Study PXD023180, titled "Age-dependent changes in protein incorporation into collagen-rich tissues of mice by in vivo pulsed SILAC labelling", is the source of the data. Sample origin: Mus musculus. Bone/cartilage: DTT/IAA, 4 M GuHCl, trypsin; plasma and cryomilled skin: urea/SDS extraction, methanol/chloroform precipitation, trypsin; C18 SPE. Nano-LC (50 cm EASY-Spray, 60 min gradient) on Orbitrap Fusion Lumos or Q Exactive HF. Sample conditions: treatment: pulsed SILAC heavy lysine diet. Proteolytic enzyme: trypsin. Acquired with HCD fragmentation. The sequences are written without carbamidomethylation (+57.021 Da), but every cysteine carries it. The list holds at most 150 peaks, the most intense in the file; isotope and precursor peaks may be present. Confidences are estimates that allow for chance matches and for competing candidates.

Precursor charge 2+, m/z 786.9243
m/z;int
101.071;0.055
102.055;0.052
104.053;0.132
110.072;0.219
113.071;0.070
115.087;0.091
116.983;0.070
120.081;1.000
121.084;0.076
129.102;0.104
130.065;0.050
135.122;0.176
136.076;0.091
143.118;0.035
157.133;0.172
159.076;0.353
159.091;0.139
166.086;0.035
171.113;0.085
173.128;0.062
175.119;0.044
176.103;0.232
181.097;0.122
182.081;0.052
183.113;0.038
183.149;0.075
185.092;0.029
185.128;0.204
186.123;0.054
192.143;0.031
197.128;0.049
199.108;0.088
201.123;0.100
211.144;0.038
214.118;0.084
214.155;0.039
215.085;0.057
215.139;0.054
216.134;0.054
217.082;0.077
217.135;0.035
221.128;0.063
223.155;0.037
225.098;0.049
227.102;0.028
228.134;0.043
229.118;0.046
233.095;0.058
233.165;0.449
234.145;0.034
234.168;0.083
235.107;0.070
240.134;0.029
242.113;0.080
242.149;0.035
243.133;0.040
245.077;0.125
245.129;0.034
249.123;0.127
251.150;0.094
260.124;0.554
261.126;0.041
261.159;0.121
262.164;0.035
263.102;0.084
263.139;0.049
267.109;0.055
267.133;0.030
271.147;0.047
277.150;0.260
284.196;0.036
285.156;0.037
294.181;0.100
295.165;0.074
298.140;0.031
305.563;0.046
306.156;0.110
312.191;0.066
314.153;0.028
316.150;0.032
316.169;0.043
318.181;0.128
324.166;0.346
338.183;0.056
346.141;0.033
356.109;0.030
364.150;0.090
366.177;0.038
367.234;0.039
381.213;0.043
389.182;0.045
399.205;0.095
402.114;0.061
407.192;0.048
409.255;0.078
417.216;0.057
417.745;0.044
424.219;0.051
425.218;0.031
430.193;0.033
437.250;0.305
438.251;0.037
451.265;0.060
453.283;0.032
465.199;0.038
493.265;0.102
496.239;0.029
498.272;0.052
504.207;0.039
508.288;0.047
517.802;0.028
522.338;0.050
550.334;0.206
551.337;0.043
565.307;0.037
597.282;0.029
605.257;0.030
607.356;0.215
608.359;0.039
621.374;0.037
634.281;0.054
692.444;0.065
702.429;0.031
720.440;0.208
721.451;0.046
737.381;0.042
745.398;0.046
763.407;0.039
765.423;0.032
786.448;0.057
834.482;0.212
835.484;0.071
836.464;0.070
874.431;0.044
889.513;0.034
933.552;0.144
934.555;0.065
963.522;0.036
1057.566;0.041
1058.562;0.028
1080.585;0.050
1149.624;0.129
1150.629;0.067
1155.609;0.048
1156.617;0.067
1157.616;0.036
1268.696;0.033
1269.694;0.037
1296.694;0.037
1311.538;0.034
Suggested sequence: VSHLLGINVTDFTR[Deamidated]
Match probability: 90%
Next best: none
Precursor error: +2.1 ppm | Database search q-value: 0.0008 | Protein match: Myosin-9 (Myh9, Q8VDD5) | Species: Mus musculus
Matched peaks: y1 +R[Deamidated] = 176.103, y2 +T = 277.150, y3 +F = 424.219, y13++ = 737.381, b3 +VSH = 324.166, b4 +L = 437.250, b5 +L = 550.334, b6 +G = 607.356, b7 +I = 720.440, b8 +N = 834.482, b8++ = 417.745, b9 +V = 933.552, b10++ +T = 517.802, b11 +D = 1149.624, b12 +F = 1296.694, y1-NH3 = 159.076, y2-NH3 = 260.124, y3-NH3 = 407.192, b3-H2O = 306.156, b7-H2O = 702.429, a4 = 409.255, a5 = 522.338, a7 = 692.444, a12 = 1268.696, LG-CO internal = 143.118, LG internal = 171.113, VT-CO internal = 173.128, VT-H2O internal = 183.113, NV-CO internal = 186.123, VT internal = 201.123, NV internal = 214.118, TD internal = 217.082, FT-CO internal = 221.128, HL-CO internal = 223.155, SH internal = 225.098, IN internal = 228.134, DF-CO internal = 235.107, FT internal = 249.123, HL internal = 251.150, DF internal = 263.102, LLG internal = 284.196, GIN internal = 285.156, VTD-H2O internal = 298.140, VTD internal = 316.150, SHL internal = 338.183, TDF-H2O internal = 346.141, TDF internal = 364.150, NVTD internal = 430.193, SHLL internal = 451.265, TDFT internal = 465.199, Imm-H = 110.072, Imm-F = 120.081, Imm-F M+1 = 121.084, y2-NH3 M+1 = 261.126, y3 M+1 = 425.218, b4 M+1 = 438.251, b5 M+1 = 551.337, b6 M+1 = 608.359, b8 M+1 = 835.484, b9 M+1 = 934.555, b11 M+1 = 1150.629, a12 M+1 = 1269.694